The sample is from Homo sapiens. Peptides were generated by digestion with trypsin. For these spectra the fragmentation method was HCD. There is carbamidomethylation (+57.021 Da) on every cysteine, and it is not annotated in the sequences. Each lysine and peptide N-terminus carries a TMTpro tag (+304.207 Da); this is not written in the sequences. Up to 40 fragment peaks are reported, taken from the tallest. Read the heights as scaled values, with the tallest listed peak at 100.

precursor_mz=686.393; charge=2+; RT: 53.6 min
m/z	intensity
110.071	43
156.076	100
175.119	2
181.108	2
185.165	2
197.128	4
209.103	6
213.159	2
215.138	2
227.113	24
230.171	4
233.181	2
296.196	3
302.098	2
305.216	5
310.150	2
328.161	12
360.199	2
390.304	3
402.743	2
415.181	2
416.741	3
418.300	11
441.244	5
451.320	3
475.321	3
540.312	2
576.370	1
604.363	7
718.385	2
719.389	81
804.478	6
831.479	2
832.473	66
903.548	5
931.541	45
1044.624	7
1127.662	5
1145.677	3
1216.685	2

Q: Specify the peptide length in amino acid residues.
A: Peptide length = 10 residues.

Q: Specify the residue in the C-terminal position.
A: H, that is, histidine.

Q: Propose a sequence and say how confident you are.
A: LGEDIVITAH - 0.99

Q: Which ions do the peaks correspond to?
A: 110.071: imm(H); 156.076: y1; 185.165: internal-IV-CO; 197.128: internal-IT-H2O; 209.103: y2-H2O; 213.159: internal-IV; 215.138: internal-IT; 227.113: y2; 302.098: internal-GED; 305.216: cleaved tag; 310.150: y3-H2O; 328.161: y3; 390.304: a1; 415.181: internal-GEDI; 418.300: b1; 441.244: y4; 475.321: b2; 540.312: y5; 576.370: a3; 604.363: b3; 719.389: b4; 804.478: a5; 832.473: b5; 903.548: a6; 931.541: b6; 1044.624: b7; 1127.662: b8-H2O; 1145.677: b8

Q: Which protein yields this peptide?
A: Acyl-coenzyme A thioesterase 13 (ACOT13, Q9NPJ3), residues 96 to 105.

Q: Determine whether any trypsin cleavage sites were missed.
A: None present.

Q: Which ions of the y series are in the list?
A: y1, y2, y3, y4 and y5.

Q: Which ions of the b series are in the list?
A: b1, b2, b3, b4, b5, b6, b7 and b8.